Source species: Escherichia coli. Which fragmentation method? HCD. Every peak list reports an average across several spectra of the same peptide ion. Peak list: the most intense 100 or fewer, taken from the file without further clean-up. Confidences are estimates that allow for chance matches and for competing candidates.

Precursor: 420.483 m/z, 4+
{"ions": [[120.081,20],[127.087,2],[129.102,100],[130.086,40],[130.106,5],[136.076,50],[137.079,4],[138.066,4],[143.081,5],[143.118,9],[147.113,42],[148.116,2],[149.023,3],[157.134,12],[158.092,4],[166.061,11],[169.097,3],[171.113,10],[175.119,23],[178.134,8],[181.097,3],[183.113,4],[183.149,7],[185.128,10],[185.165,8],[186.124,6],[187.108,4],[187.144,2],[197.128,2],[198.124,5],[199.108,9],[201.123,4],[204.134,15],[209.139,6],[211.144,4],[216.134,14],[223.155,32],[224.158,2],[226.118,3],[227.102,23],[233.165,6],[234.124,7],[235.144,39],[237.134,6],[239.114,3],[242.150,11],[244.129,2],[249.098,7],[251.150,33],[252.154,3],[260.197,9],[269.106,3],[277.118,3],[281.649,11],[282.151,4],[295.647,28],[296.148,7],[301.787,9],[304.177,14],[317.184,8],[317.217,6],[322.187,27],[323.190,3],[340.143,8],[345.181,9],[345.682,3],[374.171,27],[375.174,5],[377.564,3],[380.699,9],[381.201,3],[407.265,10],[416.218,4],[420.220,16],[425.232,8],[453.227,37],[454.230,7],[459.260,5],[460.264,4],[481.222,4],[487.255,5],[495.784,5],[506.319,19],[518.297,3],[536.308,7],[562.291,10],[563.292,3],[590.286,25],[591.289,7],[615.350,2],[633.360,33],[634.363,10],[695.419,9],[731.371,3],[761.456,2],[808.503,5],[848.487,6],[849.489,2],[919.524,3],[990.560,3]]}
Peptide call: HIAMHVAASKPEFIK
How sure: confident
Mods: none
Elemental formula: C77H123N21O19S
Theoretical neutral mass: 1677.9025 Da
Bond coverage: 13 of 14
From protein: Elongation factor Ts (tsf, P0A6P1)
Peak labels: y1+ (147.113), y2+ (260.197), y3+ (407.265), y3++ (204.134), y4+ (536.308), y5+ (633.360), y5++ (317.184), y6+ (761.456), y7+ (848.487), y8+ (919.524), y9+ (990.560), y9++ (495.784), b2+ (251.150), b3+ (322.187), b4+ (453.227), b5+ (590.286), b5++ (295.647), b6++ (345.181), b7++ (380.699), b8++ (416.218), y1-H2O+ (129.102), y1-NH3+ (130.086), y4-H2O+ (518.297), y5-H2O+ (615.350), b3-H2O+ (304.177), a2+ (223.155), a4+ (425.232), a5+ (562.291), int(AA) (143.081), int(VA-CO) (143.118), int(IA-CO) (157.134), int(VA) (171.113), int(IA) (185.128), int(SK-H2O) (198.124), int(PE-CO) (199.108), int(HV-CO) (209.139), int(SK) (216.134), int(PE) (227.102), int(HV) (237.134), int(VAA) (242.150), int(MH) (269.106), int(EF) (277.118), int(AMH) (340.143), int(PEF) (374.171), int(PEFI) (487.255), immonium F (120.081), y1-H2O+ isotope (130.106), y1+ isotope (148.116), a2+ isotope (224.158), b2+ isotope (252.154), b5++ isotope (296.148), b3+ isotope (323.190), b6++ isotope (345.682), int(PEF) isotope (375.174), b7++ isotope (381.201), b4+ isotope (454.230), a5+ isotope (563.292), b5+ isotope (591.289), y5+ isotope (634.363), y7+ isotope (849.489)